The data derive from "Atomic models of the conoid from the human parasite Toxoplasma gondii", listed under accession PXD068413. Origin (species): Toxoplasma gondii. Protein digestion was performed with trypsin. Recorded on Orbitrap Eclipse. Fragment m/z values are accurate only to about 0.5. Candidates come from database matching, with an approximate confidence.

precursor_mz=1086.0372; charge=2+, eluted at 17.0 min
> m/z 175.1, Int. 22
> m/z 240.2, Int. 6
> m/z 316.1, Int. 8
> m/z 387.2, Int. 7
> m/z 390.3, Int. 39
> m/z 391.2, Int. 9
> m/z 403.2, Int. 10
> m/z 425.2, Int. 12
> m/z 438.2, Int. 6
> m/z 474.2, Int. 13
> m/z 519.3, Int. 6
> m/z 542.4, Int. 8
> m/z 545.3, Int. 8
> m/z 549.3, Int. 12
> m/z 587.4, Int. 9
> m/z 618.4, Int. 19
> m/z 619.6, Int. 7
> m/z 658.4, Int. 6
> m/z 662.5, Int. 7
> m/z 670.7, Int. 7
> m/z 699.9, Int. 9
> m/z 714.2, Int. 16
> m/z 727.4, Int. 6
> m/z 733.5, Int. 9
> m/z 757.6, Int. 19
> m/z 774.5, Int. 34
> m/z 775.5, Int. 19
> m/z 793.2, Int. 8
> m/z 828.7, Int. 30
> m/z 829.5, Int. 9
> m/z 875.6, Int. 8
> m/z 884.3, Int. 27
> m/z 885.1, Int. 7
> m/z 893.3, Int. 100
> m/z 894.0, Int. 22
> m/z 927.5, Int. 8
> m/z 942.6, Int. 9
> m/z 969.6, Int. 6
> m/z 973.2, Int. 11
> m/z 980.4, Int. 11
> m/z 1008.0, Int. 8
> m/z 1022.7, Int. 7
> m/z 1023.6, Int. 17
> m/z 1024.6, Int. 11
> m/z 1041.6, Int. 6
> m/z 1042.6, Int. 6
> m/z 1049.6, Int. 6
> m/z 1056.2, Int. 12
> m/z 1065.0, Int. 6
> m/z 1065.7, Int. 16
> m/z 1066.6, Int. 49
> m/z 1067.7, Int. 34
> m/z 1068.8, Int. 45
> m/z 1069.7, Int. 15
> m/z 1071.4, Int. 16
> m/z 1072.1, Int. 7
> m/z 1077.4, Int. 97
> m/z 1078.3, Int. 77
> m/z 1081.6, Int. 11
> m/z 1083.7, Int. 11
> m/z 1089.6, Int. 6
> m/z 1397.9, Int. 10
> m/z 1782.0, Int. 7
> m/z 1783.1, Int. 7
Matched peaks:
ion	m/z
y1 +R	175.1
y4 +GAS	390.3
y5 +E	519.3
y6 +V	618.4
y7 +R	774.5
y10 +PPD	1083.7
y10^2	542.4
y12^2 +QK	670.7
y13^2 +S	714.2
y15^2 +AS	793.2
y16^2 +A	828.7
y17^2 +E	893.3
b4	387.2
b6 +EA	587.4
b7 +A	658.4
b14	1397.9
b17 +RVE	1782.0
y3-17	316.1
y9-17	969.6
y10-18	1065.7
y10-17	1066.6
b8-18	727.4
b10-18	942.6
b11-17	1071.4
y14^2 or y7-17	757.6
precursor-18^2	1077.4
y4 isotope	391.2
y6 isotope	619.6
y7 isotope	775.5
y10-17 isotope	1067.7
b17 isotope	1783.1
Proposed sequence: IASDEAASSQKPPDRVEGASR
Estimated confidence: 99%
Modifications: none
Molecular formula: C88H147N29O35
Calculated mass: 2170.0614 Da
Matched intensity: 60%
Bond coverage: 12 of 20
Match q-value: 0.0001
Neutral mass: 2170.060 Da